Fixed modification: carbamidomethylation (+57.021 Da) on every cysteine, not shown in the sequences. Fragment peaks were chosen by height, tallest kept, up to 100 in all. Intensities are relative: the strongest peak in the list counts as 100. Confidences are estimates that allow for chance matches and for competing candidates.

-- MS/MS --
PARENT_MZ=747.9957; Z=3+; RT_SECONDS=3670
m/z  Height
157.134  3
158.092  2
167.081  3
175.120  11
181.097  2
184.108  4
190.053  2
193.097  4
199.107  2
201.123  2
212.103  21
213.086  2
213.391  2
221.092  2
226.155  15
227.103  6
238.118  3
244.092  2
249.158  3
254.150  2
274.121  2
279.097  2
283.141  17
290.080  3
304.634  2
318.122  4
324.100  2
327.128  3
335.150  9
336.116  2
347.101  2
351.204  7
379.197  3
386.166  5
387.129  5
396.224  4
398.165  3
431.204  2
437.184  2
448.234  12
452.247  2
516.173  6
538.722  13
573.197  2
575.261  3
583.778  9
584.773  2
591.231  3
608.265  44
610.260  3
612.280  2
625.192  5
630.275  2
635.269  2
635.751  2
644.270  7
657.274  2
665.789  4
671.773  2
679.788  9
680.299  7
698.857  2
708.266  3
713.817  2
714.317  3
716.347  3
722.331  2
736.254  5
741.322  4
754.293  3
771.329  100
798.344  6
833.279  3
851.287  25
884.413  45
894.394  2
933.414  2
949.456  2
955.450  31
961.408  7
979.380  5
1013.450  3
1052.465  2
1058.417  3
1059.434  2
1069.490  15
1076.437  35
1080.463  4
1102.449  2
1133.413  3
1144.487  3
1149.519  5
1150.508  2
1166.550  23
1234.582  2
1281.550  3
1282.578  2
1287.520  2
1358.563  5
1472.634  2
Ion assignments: 175.120 (y1 +R) | 335.150 (y2 +C) | 448.234 (y3 +I) | 608.265 (y4 +C) | 304.634 (y4(2+)) | 771.329 (y5 +Y) | 386.166 (y5(2+)) | 884.413 (y6 +L) | 955.450 (y7 +A) | 1069.490 (y8 +N) | 1166.550 (y9 +P) | 583.778 (y9(2+)) | 226.155 (b2 +PK) | 452.247 (b4 +PE) | 612.280 (b5 +C) | 741.322 (b6 +E) | 798.344 (b7 +G) | 961.408 (b8 +Y) | 1076.437 (b9 +D) | 538.722 (b9(2+)) | 1287.520 (b11 +PN) | 644.270 (b11(2+)) | 1358.563 (b12 +A) | 679.788 (b12(2+)) | 158.092 (y1-NH3) | 318.122 (y2-NH3) | 431.204 (y3-NH3) | 591.231 (y4-NH3) | 754.293 (y5-NH3) | 1052.465 (y8-NH3) | 1149.519 (y9-NH3) | 575.261 (y9-NH3(2+)) | 713.817 (y11-H2O(2+)) | 714.317 (y11-NH3(2+)) | 1058.417 (b9-H2O) | 635.269 (b11-H2O(2+)) | 635.751 (b11-NH3(2+)) | 933.414 (a8) | 184.108 (internal PN-CO) | 193.097 (internal GY-CO) | 199.107 (internal PE-CO) | 212.103 (internal PN) | 213.086 (internal DP) | 221.092 (internal GY) | 227.103 (internal PE) | 274.121 (internal CI) | 279.097 (internal YD) | 283.141 (internal PNA) | 290.080 (internal EC) | 324.100 (internal YC) | 327.128 (internal DPN) | 336.116 (internal GYD) | 347.101 (internal CEG) | 396.224 (internal PNAL) | 398.165 (internal DPNA) | 437.184 (internal LYC) | 516.173 (internal PECE) | 573.197 (internal PECEG)
First choice: PKPECEGYDPNALYCICR [99%]
Mass error: -0.0 ppm | Intensity explained: 79% | Bonds covered: 15 of 17 | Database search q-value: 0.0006 | From protein: Death-inducer obliterator 1 (DIDO1, Q9BTC0) | Species: Homo sapiens | Measured neutral mass: 2240.965 Da | Stretches of unproven order: P1-K2, P3-E4

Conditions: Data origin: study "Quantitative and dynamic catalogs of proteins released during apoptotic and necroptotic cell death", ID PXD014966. Species of origin: Homo sapiens. Sample conditions: time: 7 h; method: label-free. The digest was prepared with trypsin. Peptide fragmentation: HCD.